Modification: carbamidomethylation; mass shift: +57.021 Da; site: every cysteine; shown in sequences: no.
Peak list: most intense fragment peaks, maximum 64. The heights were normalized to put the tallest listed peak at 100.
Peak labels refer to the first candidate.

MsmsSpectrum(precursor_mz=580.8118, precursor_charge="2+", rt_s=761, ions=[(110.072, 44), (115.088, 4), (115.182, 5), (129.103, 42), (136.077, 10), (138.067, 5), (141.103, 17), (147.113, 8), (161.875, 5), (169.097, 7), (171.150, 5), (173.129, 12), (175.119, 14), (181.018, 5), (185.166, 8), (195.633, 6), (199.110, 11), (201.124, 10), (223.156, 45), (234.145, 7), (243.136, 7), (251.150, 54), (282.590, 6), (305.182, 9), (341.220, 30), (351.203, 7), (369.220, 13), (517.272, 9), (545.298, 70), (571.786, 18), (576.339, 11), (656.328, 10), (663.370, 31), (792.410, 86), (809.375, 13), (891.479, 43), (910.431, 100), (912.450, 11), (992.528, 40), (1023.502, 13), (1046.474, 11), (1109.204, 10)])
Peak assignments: 129.103 (y1-H2O), 141.103 (a2), 147.113 (y1), 169.097 (b2), 234.145 (y2), 305.182 (y3), 351.203 (b4-H2O), 545.298 (y11^2), 576.339 (y6), 663.370 (y7), 792.410 (y8), 891.479 (y9), 992.528 (y10)
Call: APTVESGTIASK - 0.99
Modifications: none
Intensity explained: 43%
Source protein: Centrosomal protein of 295 kDa (CEP295, Q9C0D2)
Protein's organism: Homo sapiens
Order not fixed by the main ion series: G7-I9

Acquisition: Sample species: Homo sapiens. Digestion enzyme: trypsin. The method of fragmentation was HCD.